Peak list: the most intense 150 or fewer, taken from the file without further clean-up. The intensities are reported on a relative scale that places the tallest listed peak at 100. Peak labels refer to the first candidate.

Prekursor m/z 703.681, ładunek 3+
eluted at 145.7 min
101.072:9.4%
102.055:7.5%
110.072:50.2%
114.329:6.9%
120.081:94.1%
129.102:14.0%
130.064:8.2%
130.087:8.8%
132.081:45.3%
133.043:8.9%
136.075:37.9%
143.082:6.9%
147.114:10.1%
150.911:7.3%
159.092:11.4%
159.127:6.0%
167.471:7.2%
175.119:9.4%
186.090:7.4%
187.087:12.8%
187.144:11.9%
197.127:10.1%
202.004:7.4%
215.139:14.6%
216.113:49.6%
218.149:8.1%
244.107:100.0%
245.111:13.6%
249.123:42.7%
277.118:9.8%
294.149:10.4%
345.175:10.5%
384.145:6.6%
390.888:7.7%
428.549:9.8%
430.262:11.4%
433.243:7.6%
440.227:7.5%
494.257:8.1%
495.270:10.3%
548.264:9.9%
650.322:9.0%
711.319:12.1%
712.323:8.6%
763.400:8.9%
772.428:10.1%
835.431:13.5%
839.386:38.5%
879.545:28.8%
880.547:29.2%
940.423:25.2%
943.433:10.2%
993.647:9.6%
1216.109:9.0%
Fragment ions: y1 +K at 147.114, y2 +A at 218.149, y4 +NT at 433.243, y5 +D at 548.264, y6 +Y at 711.319, y8 +GA at 839.386, y9 +T at 940.423, b2 +FE at 277.118, b8 at 943.433, y1-H2O at 129.102, y1-NH3 at 130.087, a2 at 249.123, imm(E) at 102.055, imm(H) at 110.072, imm(F) at 120.081, imm(Y) at 136.075, y6 isotope at 712.323
Proposed peptides:
#1 FEPIHGN(+0.98)FLLTGAYDNTAK | 99%
PTMs: deamidation on N7
Formula: C97H141N23O30
Intensity explained: 42%
Bond coverage: 9 of 18
Source protein: U4/U6 small nuclear ribonucleoprotein Prp4 (PRPF4, O43172)
Residues: 457-475
Organism: Homo sapiens
Measured neutral mass: 2108.021 Da
Order taken from the database: F1-E2, P3-F8, G12-A13, N16-T17

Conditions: The sample was sourced from Homo sapiens. Conditions of this sample: strain: primary human umbilical vein endothelial cells (HUVEC); material: cells; extract: nuclear protein fraction; treatment: untreated control; method: Q Exactive, data-dependent label-free. The peptides come from proteins digested with trypsin. The spectra were recorded with HCD fragmentation.